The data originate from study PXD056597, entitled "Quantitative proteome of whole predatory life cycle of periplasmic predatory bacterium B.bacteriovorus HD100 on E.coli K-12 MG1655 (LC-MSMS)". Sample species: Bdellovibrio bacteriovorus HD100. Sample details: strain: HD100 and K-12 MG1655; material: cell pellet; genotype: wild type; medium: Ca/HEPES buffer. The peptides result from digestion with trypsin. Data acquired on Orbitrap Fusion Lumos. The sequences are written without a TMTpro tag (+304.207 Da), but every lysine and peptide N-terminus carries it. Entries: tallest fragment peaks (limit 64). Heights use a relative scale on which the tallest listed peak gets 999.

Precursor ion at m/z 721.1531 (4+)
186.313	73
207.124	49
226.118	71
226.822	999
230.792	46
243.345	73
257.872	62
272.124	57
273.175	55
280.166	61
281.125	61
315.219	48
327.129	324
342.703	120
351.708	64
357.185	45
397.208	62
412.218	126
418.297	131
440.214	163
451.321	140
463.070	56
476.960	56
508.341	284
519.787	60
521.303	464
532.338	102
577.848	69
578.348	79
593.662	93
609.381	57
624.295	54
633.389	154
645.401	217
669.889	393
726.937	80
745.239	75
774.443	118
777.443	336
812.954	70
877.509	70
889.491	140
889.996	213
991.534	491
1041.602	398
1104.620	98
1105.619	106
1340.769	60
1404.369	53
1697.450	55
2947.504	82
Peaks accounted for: 272.124 = GVD internal, 327.129 = PGGD internal, 397.208 = PGIE internal, 418.297 = b1, 440.214 = PGGDL internal, 451.321 = y1, 508.341 = y2, 521.303 = y7^2+, 532.338 = b2, 577.848 = y8^2+, 578.348 = y8^2+ iso1, 633.389 = b3, 645.401 = y3, 669.889 = y10^2+, 774.443 = y4, 777.443 = b5, 889.491 = y15^2+, 889.996 = y15^2+ iso1, 991.534 = b7, 1041.602 = y7, 1104.620 = b8, 1105.619 = b8 iso1
Best candidate: LNTSGVDLPGGDLPSLPGIEHGK (prob. 0.99)
Formula: C115[13C]14H211N29[15N]4O40 | Monoisotopic mass: 2880.5842 Da | Mass error: -0.3 ppm | Share of listed intensity explained: 61% | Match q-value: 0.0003 | Source protein: Uncharacterized protein (Bd0523, Q6MQE7)